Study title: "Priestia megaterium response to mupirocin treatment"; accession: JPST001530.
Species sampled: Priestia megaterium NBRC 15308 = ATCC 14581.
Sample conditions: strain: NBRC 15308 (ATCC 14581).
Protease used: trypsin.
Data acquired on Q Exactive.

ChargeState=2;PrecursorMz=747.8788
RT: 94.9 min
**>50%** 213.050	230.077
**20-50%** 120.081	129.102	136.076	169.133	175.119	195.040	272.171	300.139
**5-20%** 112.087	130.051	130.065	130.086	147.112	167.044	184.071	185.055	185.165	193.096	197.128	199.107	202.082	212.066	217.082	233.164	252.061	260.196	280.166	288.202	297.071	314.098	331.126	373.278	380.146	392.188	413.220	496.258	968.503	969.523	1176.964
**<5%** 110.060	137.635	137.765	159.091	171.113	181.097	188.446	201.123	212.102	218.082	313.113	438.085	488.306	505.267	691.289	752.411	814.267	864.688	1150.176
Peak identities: y1 = 147.112, y2 = 260.196, y3 = 373.278, y4 = 488.306, y6 = 752.411, y8 = 968.503, b2 = 230.077, b3 = 331.126, y1-H2O = 129.102, y1-NH3 = 130.086, b2-H2O = 212.066, b2-NH3 = 213.050, b3-H2O = 313.113, b3-NH3 = 314.098, a2 = 202.082, PVC internal = 300.139, TYD internal = 380.146, PVCL internal = 413.220, YDLL internal = 505.267, Imm-Y = 136.076
Likeliest peptide: NDTPVCLTYDLLK [99%]
Mods: none
Calculated monoisotopic mass: 1493.7436 Da
Mass error: -0.4 ppm
Matched intensity: 50%
Bonds covered: 8 of 12
Protein match: ABC transporter family protein (BG04_5948, A0A0B6AGG2)
Location: 249-261
Observed mass: 1493.743 Da